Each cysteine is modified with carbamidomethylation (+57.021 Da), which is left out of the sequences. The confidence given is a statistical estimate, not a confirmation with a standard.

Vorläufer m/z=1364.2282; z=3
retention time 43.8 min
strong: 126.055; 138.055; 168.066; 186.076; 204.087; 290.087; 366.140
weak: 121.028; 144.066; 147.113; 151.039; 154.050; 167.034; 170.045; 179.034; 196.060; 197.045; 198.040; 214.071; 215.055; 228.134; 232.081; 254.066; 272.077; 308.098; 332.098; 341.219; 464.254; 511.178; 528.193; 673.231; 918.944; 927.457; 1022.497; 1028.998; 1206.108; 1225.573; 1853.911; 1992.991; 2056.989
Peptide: NLINDYVSN[+2236.7623]QTQGM[+15.9949]IK
How sure: 90%
Modifications: an N-glycan of composition HexNAc4Hex5NeuGc2 on N9 and oxidation on M14
Theoretical neutral mass: 4089.6612 Da
Mass error: +0.4 ppm
Cleavages seen: 5 of 15
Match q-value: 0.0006
Fragment assignments: y(1) +K 147.113 | y(4) +GM[+15.9949]I 464.254 | y(9) 1022.497 | b(2) +NL 228.134 | b(3) +I 341.219 | HexNAc fragment 138.055 | HexNAc fragment 144.066 | HexNAc-2H2O 168.066 | HexNAc-H2O 186.076 | HexNAc 204.087 | NeuGc-H2O 290.087 | NeuGc 308.098 | HexHexNAc 366.140 | Hex2HexNAc 528.193 | Y0++ 927.457 | Y1++ 1028.998 | Y0 1853.911 | Y1 2056.989

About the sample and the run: Origin (species): Mus musculus. Proteolytic enzyme: trypsin. Fragmentation type: HCD.